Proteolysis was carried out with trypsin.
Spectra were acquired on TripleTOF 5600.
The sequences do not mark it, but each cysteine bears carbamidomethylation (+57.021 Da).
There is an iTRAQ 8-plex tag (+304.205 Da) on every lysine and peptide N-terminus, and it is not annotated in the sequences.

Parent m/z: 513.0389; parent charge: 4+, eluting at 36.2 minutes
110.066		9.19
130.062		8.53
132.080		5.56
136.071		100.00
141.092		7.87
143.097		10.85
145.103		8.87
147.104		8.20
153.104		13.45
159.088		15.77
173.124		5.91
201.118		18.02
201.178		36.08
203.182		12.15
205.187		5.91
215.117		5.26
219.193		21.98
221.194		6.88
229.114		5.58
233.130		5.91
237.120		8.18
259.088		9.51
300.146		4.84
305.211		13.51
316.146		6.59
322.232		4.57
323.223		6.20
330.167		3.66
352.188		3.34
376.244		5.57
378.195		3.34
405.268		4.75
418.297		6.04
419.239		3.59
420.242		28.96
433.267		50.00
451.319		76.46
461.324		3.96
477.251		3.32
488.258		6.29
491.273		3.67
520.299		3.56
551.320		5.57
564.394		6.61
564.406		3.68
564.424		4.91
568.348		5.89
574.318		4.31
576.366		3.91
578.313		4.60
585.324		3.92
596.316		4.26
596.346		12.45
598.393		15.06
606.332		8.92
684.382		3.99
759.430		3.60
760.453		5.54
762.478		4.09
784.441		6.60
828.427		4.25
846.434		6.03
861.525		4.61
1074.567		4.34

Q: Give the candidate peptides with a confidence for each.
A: QYYSLDITYFK
Assignment confidence: secure

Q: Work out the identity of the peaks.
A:
330.167	int DIT
433.267	b(1)
451.319	y(1)
568.348	a(2)
578.313	b(2)-18
596.346	b(2)
598.393	y(2)
828.427	b(4)-18
846.434	b(4)

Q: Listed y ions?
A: y1 and y2.

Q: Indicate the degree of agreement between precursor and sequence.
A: The deviation from the calculated m/z of 513.0343 is +9.0 ppm.

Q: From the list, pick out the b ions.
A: b1, b2 and b4.

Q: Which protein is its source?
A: MPN domain-containing protein (Ahy_A08g040750, A0A445C072), residues 233 to 243 (not unique: other genes encoding it, 1).